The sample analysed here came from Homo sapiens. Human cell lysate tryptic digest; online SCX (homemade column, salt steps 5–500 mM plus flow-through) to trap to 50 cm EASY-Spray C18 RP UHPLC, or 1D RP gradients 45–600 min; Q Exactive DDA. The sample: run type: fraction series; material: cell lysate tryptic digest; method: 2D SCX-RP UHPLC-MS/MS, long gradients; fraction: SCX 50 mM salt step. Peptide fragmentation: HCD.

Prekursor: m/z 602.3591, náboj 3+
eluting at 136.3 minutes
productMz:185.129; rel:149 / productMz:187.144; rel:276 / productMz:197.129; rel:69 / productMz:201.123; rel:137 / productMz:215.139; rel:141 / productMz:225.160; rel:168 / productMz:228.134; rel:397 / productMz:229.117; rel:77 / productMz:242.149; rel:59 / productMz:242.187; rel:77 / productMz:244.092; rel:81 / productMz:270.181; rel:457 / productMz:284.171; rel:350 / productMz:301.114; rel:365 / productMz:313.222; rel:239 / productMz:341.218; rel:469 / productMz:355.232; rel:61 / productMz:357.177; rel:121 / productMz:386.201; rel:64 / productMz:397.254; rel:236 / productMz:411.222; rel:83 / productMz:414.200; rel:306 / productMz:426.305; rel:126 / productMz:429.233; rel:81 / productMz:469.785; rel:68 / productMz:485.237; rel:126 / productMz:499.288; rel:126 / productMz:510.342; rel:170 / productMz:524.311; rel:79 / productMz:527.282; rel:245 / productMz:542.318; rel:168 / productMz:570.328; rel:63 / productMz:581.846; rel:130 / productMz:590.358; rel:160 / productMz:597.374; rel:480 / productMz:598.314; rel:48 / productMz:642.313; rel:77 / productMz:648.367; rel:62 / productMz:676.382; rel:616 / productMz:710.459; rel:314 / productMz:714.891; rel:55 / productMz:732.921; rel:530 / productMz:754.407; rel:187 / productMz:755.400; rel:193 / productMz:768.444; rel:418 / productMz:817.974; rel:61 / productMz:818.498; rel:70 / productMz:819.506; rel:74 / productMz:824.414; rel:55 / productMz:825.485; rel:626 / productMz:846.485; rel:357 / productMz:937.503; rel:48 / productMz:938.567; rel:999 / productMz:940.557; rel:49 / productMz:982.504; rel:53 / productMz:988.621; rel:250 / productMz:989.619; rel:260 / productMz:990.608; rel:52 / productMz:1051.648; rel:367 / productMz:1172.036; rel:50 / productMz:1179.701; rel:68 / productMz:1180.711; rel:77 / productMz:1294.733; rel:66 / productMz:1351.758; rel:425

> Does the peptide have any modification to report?
None to report.

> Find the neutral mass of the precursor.
1804.055 Da; that is (m/z − 1.00728) times 3.

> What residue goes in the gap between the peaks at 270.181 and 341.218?
The spacing comes out at 71.037. That corresponds to alanine (A), residue mass 71.037.

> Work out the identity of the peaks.
284.17 -> y2; 397.25 -> y3; 510.34 -> y4; 597.37 -> y5; 710.46 -> y6; 825.49 -> y7; 938.57 -> y8; 469.79 -> y8(2+); 1051.65 -> y9; 1179.70 -> y10; 590.36 -> y10(2+); 1294.73 -> y11; 1351.76 -> y12; 676.38 -> y12(2+); 732.92 -> y13(2+); 768.44 -> y14(2+); 817.97 -> y15(2+); 846.49 -> y16(2+); 270.18 -> b3; 341.22 -> b4; 754.41 -> b8; 581.85 -> y10-NH3(2+); 242.19 -> a3; 313.22 -> a4; 185.13 -> internal AI; 201.12 -> internal LS; 228.13 -> internal GVA; 229.12 -> internal LD; 242.15 -> internal QI; 244.09 -> internal DQ; 301.11 -> internal GDQ; 355.23 -> internal QIL; 357.18 -> internal DQI; 414.20 -> internal IGDQ; 429.23 -> internal LDLS; 1180.71 -> y10 iso1

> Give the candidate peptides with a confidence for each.
IGVAIGDQILDLSIIKH (0.99)